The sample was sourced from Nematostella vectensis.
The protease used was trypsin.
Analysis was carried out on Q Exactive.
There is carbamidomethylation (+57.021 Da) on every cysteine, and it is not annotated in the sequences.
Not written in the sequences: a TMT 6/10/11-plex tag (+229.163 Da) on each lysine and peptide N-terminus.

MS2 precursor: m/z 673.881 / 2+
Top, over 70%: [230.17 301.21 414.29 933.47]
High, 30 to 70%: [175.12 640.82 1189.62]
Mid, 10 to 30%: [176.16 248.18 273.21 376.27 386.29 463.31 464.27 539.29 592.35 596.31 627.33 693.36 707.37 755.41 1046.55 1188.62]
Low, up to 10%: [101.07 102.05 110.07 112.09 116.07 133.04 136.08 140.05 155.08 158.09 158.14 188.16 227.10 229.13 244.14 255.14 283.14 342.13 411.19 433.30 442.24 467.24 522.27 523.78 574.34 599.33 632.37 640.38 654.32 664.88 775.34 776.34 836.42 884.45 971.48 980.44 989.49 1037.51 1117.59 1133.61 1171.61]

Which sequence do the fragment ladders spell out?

With a charge of 2+, the precursor at m/z 673.881 amounts to 1345.747 Da as a neutral molecule.

y ions: C-terminus first, starting mass water plus a proton (19.018):
y1 376.27: +357.25 = K(+229.16)
y2 463.31: +87.04 = S
y3 592.35: +129.04 = E
y4 707.37: +115.02 = D
y5 836.42: +129.05 = E
y6 933.47: +97.05 = P
y7 1046.55: +113.08 = L/I
From the last y ion up to MH+: 300.20 = A with the terminal +229.16

b series, N-terminal end first, starting from the mass of a proton (1.007):
b1 301.21: +300.20 = A with the terminal +229.16
b2 414.29: +113.08 = L/I
b4 640.38: +226.09 = maybe E + P; order not shown
b5 755.41: +115.03 = D
b6 884.45: +129.04 = E
b7 971.48: +87.03 = S
Gap between the last b ion and the whole peptide (MH+, less water): 357.26 = K(+229.16)

The match is ALPEDESK (calculated mass 1345.749 Da). The steps do not tell L from I, so the letters chosen there are not shown by the ladders.

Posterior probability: 99%
Peak annotations: {"imm. E": 102.05, "int PE": 227.10, "cleaved tag": 230.17, "a1": 273.21, "b1": 301.21, "int PED": 342.13, "y1": 376.27, "a2": 386.29, "b2": 414.29, "y2": 463.31, "y6^2": 467.24, "y7^2": 523.78, "y3-18": 574.34, "y3": 592.35, "b4": 640.38, "parent-18^2": 664.88, "y4": 707.37, "b5": 755.41, "y5": 836.42, "b6": 884.45, "y6": 933.47, "b7": 971.48, "y7": 1046.55}